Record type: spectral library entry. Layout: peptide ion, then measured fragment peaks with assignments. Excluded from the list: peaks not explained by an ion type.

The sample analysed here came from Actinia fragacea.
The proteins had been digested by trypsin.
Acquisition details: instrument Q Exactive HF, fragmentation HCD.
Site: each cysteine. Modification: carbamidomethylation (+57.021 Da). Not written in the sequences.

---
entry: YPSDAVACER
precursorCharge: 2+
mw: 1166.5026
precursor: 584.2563
Mz: [136.075, 157.096, 175.118, 185.091, 233.127, 261.122, 300.117, 371.154, 464.189, 470.222, 502.724, 535.226, 634.294, 705.330, 820.356, 889.378, 907.388, 1004.442]
y: [55, 12, 16, 13, 24, 13, 14, 19, 9, 6, 40, 43, 28, 38, 35, 7, 100, 25]
label: ["Imm-Y", "PS-CO internal", "y1", "PS internal", "a2", "b2", "PSD internal", "PSDA internal", "y3", "PSDAV internal", "y9²⁺", "y4", "y5", "y6", "y7", "y8-H2O", "y8", "y9"]
Confidence: 99%

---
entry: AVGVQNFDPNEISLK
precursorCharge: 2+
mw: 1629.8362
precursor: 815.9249
Mz: [101.071, 120.081, 129.103, 143.118, 171.113, 228.135, 299.208, 327.203, 347.229, 800.451, 915.478, 1176.585, 1287.623]
y: [28, 58, 63, 30, 30, 92, 29, 23, 29, 100, 31, 34, 27]
label: ["Imm-Q", "Imm-F", "y1-H2O", "a2", "b2", "b3", "a4", "b4", "y3", "y7", "y8", "y10", "y11-NH3"]
Confidence: 99%

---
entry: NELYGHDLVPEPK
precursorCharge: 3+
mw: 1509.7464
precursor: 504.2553
Mz: [102.055, 110.071, 129.102, 130.086, 136.075, 147.112, 216.097, 226.081, 226.154, 227.102, 235.633, 244.092, 244.164, 467.751, 470.258, 473.176, 496.261, 569.326, 577.792, 797.435]
y: [15, 20, 22, 8, 29, 15, 26, 11, 16, 13, 7, 19, 100, 11, 45, 7, 13, 7, 17, 12]
label: ["Imm-E", "Imm-H", "y1-H2O", "y1-NH3", "Imm-Y", "y1", "a2", "b2-H2O", "y2-H2O", "PE internal", "y4²⁺", "b2", "y2", "y8²⁺", "y4", "YGHD internal", "y9²⁺", "y5", "y10²⁺", "y7"]
Confidence: 99%